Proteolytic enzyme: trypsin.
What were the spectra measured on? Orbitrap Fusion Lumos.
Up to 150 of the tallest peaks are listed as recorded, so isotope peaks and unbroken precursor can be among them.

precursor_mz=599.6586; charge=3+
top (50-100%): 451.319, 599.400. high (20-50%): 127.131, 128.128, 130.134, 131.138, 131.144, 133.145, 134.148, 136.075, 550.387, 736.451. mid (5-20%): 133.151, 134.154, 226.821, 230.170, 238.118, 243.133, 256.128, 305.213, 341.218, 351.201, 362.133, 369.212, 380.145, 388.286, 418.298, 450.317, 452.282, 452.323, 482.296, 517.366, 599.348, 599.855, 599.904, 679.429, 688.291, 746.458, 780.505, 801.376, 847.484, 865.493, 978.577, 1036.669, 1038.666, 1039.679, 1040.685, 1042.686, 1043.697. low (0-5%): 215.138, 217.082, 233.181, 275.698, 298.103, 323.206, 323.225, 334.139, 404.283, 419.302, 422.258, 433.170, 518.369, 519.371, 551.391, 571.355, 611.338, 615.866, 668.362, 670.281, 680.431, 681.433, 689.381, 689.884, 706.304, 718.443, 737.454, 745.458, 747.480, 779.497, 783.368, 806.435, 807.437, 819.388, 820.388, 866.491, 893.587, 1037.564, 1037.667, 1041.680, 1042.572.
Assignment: ESYAPGTIIEGEVK(tmtpro), probability 99%
Molecular formula: C74[13C]7H130N16[15N]2O27
Calculated monoisotopic mass: 1795.9528 Da
Error: +0.6 ppm
Bond coverage: 9 of 13
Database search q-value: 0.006
Neutral mass: 1795.954 Da
Order taken from the database: E1-S2, A4-T7
Annotated peaks: [(127.131, "reporter"), (128.128, "reporter"), (130.134, "reporter"), (131.138, "reporter"), (131.144, "reporter"), (133.145, "reporter"), (133.151, "reporter"), (134.148, "reporter"), (134.154, "reporter"), (136.075, "Y immonium"), (215.138, "internal-TI"), (217.082, "b2"), (238.118, "internal-PGT-H2O"), (243.133, "internal-IE"), (256.128, "internal-PGT"), (275.698, "y2^2+"), (305.213, "intact tag"), (362.133, "b3-H2O"), (369.212, "internal-PGTI"), (380.145, "b3"), (433.170, "b4-H2O"), (451.319, "y1"), (452.323, "y1 13C"), (482.296, "internal-PGTII"), (550.387, "y2"), (551.391, "y2 13C"), (611.338, "internal-PGTIIE"), (679.429, "y3"), (680.431, "y3 13C"), (688.291, "b7-H2O"), (706.304, "b7"), (718.443, "y4-H2O"), (736.451, "y4"), (737.454, "y4 13C"), (801.376, "b8-H2O"), (819.388, "b8"), (820.388, "b8 13C"), (847.484, "y5-H2O"), (865.493, "y5"), (866.491, "y5 13C"), (978.577, "y6")]